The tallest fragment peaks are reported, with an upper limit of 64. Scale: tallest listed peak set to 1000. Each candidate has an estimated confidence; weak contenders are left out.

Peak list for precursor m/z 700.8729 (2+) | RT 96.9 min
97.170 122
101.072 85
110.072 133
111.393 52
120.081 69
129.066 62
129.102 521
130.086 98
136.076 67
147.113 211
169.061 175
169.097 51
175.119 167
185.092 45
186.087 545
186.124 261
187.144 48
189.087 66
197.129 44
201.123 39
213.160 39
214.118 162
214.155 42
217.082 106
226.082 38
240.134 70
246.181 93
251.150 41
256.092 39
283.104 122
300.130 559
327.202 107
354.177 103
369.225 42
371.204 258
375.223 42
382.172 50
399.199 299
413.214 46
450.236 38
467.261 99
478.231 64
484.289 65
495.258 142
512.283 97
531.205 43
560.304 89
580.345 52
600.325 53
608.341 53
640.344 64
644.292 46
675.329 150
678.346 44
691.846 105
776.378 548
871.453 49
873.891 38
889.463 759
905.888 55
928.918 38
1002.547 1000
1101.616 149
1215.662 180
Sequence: GQNVLLTDNAEVK, 99%
PTMs: none
Molecular formula: C59H101N17O22
Backbone bonds with an ion: 10 of 12
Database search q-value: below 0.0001
Precursor neutral mass: 1399.731 Da
Residues whose order the peaks leave open: G1-Q2, N9-A10
Identified fragments: 101.072 (imm(Q)) | 129.102 (y1-H2O+) | 130.086 (y1-NH3+) | 147.113 (y1+) | 169.061 (b2-NH3+) | 186.087 (b2+) | 186.124 (int(NV-CO)) | 189.087 (int(TD-CO)) | 213.160 (int(VL)) | 214.118 (int(NV)) | 217.082 (int(TD)) | 246.181 (y2+) | 283.104 (b3-NH3+) | 300.130 (b3+) | 327.202 (int(NVL)) | 371.204 (a4+) | 375.223 (y3+) | 382.172 (b4-NH3+) | 399.199 (b4+) | 484.289 (a5+) | 495.258 (b5-NH3+) | 512.283 (b5+) | 560.304 (y5+) | 675.329 (y6+) | 776.378 (y7+) | 871.453 (y8-H2O+) | 889.463 (y8+) | 1002.547 (y9+) | 1101.616 (y10+) | 1215.662 (y11+)

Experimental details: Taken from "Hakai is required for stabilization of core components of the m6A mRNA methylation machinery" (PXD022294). Species of origin: Drosophila melanogaster. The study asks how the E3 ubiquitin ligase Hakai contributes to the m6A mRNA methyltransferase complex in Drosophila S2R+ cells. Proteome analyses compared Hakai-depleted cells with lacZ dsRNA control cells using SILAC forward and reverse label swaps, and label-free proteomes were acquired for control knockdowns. Sample details: strain: S2R+; material: cells; genotype: control knockdown (lacZ dsRNA). The proteins underwent trypsin digestion. The instrument in this experiment was Q Exactive Plus; ions were fragmented by HCD.